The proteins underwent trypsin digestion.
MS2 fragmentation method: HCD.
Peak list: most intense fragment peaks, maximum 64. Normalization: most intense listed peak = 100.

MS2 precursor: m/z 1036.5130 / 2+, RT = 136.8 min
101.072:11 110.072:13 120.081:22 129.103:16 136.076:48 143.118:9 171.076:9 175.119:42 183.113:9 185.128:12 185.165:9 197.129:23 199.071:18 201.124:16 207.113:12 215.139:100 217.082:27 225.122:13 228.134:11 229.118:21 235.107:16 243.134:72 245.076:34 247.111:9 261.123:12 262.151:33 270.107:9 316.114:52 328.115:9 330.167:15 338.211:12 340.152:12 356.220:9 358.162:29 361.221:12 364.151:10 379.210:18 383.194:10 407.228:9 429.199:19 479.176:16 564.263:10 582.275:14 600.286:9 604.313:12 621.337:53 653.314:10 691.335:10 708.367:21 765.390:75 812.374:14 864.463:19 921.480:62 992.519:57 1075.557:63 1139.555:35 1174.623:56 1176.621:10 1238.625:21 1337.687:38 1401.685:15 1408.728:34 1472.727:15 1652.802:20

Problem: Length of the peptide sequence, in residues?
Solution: It contains 19 residues.

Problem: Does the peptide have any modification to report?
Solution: Modified: yes (oxidation on M9).

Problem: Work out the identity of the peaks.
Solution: 175.119 y1 +R, 262.151 y2 +S, 361.221 y3 +V, 621.337 y5 +PY, 708.367 y6 +S, 765.390 y7 +G, 864.463 y8 +V, 921.480 y9 +G, 992.519 y10 +A, 1139.555 y11 +M(+15.99), 1238.625 y12 +V, 1401.685 y13 +Y, 1472.727 y14 +A, 243.134 b2 +EI, 356.220 b3 +L, 600.286 b5 +DE, 604.313 y5-NH3, 691.335 y6-NH3, 1075.557 y11-CH4SO, 1174.623 y12-CH4SO, 1337.687 y13-CH4SO, 1408.728 y14-CH4SO, 1652.802 y16-CH4SO, 225.122 b2-H2O, 338.211 b3-H2O, 582.275 b5-H2O, 653.314 b6-H2O, 215.139 a2, 201.124 int. LD-CO, 207.113 int. AY-CO, 217.082 int. DE-CO, 228.134 int. AGV, 229.118 int. LD, 235.107 int. AY, 245.076 int. DE, 247.111 int. VM(+15.99), 261.123 int. PY, 316.114 int. DEA, 340.152 int. LDE-H2O, 358.162 int. LDE, 364.151 int. EAY, 429.199 int. LDEA, 479.176 int. DEAY, 136.076 imm Y

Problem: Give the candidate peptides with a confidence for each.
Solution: EILDEAYVM(+15.99)AGVGSPYVSR [confident, 99%]

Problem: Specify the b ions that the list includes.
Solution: b2, b3 and b5.